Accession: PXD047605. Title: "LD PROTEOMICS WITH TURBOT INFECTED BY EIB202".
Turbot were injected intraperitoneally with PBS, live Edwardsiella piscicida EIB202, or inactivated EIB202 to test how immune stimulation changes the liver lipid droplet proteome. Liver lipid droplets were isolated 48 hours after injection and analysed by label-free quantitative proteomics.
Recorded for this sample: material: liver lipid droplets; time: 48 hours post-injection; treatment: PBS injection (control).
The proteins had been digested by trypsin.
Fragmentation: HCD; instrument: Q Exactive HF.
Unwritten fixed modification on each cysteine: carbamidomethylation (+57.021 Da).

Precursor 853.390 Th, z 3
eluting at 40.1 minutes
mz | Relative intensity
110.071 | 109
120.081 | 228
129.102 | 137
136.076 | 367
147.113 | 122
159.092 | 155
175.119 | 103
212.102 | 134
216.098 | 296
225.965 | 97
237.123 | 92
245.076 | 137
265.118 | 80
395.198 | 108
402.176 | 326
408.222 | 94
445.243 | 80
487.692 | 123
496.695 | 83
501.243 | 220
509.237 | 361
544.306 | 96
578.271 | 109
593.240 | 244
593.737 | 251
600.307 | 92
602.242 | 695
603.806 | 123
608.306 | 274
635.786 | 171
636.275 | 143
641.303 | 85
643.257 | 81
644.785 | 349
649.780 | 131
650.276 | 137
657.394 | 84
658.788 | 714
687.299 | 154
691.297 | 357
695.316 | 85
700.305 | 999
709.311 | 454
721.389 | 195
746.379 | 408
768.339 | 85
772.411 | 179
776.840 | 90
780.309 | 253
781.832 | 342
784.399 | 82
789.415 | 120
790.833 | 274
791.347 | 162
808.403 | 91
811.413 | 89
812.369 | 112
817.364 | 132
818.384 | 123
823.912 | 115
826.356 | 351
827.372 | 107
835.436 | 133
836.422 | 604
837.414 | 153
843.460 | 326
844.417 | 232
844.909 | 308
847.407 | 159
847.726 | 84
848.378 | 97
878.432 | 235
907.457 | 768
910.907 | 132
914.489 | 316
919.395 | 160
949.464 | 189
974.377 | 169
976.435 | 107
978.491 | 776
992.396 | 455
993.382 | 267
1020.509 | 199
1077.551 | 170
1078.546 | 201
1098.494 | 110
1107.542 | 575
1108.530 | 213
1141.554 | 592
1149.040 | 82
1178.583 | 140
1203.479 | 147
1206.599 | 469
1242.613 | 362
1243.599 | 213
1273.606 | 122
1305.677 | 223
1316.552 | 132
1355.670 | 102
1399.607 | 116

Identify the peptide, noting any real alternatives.
#1 EDFGGHHPDPNLTYAADLVNTM(ox)K - 99%

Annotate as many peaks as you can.
y1 at 147.113; y3 at 395.198; y4 at 509.237; y5 at 608.306; y6 at 721.389; y7 at 836.422; y8 at 907.457; y9 at 978.491; y10 at 1141.554; y11 at 1242.613; y12 at 1355.670; b2 at 245.076; b6 at 643.257; b7 at 780.309; b9 at 992.396; b9^2 at 496.695; b11 at 1203.479; b11^2 at 602.242; b12 at 1316.552; b12^2 at 658.788; b13^2 at 709.311; b14^2 at 790.833; b15^2 at 826.356; b17^2 at 919.395; y1-H2O at 129.102; y4-CH4SO at 445.243; y5-CH4SO at 544.306; y6-CH4SO at 657.394; y8-CH4SO at 843.460; y9-CH4SO at 914.489; y10-CH4SO at 1077.551; y17-H2O^2 at 949.464; y21-NH3^2 at 1149.040; b9-H2O at 974.377; b9-H2O^2 at 487.692; b11-H2O^2 at 593.240; b11-NH3^2 at 593.737; b12-H2O^2 at 649.780; b12-NH3^2 at 650.276; b13-H2O at 1399.607; b13-H2O^2 at 700.305; b14-H2O^2 at 781.832; b15-H2O^2 at 817.364; precursor-NH3^3 at 847.726; PN internal at 212.102; NT internal at 216.098; TY-CO internal at 237.123; TY internal at 265.118; imm H at 110.071; imm F at 120.081; imm Y at 136.076; y10-CH4SO 13C at 1078.546

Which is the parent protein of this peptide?
EF-hand calcium-binding domain-containing protein 7 (F2P81_005419, A0A6A4T6E9), residues 847 to 869; number of other genes with the same peptide: 1.

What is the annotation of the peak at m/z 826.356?
m/z 826.356 is labelled b15^2, which refers to the first 15 residues (EDFGGHHPDPNLTYA), charge 2+.

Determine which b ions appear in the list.
b2, b6, b7, b9, b11, b12, b13, b14, b15 and b17.